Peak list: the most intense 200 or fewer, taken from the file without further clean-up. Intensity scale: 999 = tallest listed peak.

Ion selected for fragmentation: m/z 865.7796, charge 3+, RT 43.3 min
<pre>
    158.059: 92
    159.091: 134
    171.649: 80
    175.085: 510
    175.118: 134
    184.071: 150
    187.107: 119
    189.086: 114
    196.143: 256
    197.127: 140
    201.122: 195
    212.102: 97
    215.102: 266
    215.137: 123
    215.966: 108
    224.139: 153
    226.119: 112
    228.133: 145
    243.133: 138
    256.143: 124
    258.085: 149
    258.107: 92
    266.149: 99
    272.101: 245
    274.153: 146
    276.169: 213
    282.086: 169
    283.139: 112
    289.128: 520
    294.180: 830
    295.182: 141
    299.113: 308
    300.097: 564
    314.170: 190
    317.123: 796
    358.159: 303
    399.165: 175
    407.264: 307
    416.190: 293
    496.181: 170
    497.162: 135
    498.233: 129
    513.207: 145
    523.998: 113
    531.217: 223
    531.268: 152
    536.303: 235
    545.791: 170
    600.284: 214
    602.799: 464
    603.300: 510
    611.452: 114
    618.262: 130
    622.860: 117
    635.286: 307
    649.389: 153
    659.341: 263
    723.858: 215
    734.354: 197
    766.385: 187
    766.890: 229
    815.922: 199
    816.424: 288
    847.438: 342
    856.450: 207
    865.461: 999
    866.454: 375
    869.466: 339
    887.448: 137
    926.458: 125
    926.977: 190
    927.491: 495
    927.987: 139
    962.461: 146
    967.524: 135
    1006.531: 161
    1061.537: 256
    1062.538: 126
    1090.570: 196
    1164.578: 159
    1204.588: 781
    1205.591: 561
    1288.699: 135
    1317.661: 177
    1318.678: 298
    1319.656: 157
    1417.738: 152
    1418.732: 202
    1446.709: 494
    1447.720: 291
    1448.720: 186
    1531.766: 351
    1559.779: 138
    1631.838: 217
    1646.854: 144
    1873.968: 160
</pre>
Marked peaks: 294.180 is y2, 317.123 is b2, 300.097 is b2-NH3, 289.128 is a2, 869.466 is y14-H2O²⁺, 299.113 is b2-H2O, 407.264 is y3, 635.286 is int. PHRED, 358.159 is int. LED, 416.190 is b3, 536.303 is y4, 531.217 is b4, 276.169 is y2-H2O, 734.354 is int. PHREDV, 1090.570 is y18²⁺, 926.977 is y15²⁺, 314.170 is int. VDV, 399.165 is b3-NH3, 1006.531 is y8, 649.389 is y5, 513.207 is b4-H2O, 295.182 is y2 13C, 159.091 is imm W
Plausible peptides:
- NW(+15.99)VDVIPHREDVLLEDIEIFK | 40%
- anything else | 60%

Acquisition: Sample from Flavobacterium johnsoniae UW101. Experimental condition: strain: UW101; material: soluble fraction; extract: SDS-PAGE gel bands, trypsin digest. Digestion protease: trypsin. For these measurements the instrument was Orbitrap Fusion Lumos.